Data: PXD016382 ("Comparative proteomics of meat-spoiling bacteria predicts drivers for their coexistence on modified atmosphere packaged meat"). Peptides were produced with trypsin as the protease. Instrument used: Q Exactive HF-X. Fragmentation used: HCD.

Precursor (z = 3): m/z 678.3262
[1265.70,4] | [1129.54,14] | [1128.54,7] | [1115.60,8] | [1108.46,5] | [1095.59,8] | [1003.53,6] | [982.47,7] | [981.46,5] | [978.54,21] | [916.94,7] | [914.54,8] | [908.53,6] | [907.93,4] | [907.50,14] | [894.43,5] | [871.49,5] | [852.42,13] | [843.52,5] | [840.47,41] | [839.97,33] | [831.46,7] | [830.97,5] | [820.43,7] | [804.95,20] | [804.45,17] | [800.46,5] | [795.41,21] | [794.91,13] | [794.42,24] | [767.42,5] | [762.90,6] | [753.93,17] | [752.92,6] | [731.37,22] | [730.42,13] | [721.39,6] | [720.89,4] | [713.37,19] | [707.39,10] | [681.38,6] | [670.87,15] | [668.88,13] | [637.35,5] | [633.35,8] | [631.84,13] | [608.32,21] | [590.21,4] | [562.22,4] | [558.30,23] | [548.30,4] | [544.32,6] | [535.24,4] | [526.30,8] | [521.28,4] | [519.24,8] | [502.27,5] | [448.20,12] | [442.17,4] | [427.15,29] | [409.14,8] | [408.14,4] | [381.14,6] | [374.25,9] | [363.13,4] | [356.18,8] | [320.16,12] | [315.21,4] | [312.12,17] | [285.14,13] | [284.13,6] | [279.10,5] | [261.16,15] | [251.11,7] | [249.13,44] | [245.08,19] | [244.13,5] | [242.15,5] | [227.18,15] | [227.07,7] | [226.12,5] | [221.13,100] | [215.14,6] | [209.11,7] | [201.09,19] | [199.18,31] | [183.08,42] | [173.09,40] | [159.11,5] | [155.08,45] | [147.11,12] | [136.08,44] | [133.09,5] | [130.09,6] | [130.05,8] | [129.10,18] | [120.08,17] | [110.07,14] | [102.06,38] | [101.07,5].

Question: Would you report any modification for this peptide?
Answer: Yes, the peptide carries oxidation on M14.

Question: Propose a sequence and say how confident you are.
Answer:
- EAEDYYFHALSVSM[Oxidation]LNK [confident, 99%]

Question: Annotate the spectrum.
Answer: 102.06 (a(1)); 110.07 (Imm-H); 120.08 (Imm-F); 129.10 (y(1)-H2O); 130.09 (y(1)-NH3); 136.08 (Imm-Y); 147.11 (y(1)); 173.09 (a(2)); 183.08 (b(2)-H2O); 201.09 (b(2)); 244.13 (y(2)-NH3); 261.16 (y(2)); 312.12 (b(3)-H2O); 356.18 (int FHA); 374.25 (y(3)); 408.14 (int EDY); 427.15 (b(4)-H2O); 442.17 (int DYY); 448.20 (int YFH); 519.24 (int YFHA); 521.28 (y(4)); 526.30 (y(10)-CH4SO^2); 544.32 (y(5)-CH4SO); 558.30 (y(10)^2); 590.21 (b(5)-H2O); 608.32 (y(5)); 631.84 (y(11)^2); 681.38 (y(12)-CH4SO^2); 707.39 (y(6)); 713.37 (y(12)^2); 730.42 (y(7)-CH4SO); 762.90 (y(13)-CH4SO^2); 794.42 (y(7)); 794.91 (y(13)^2); 795.41 (y(13)^2 iso1); 820.43 (y(14)-CH4SO^2); 852.42 (y(14)^2); 907.50 (y(8)); 907.93 (y(15)-H2O^2); 914.54 (y(9)-CH4SO); 916.94 (y(15)^2); 978.54 (y(9)); 1108.46 (b(9)-H2O); 1115.60 (y(10))

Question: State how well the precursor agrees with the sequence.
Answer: Using the theoretical m/z of 678.3155, one obtains an error of +15.7 ppm.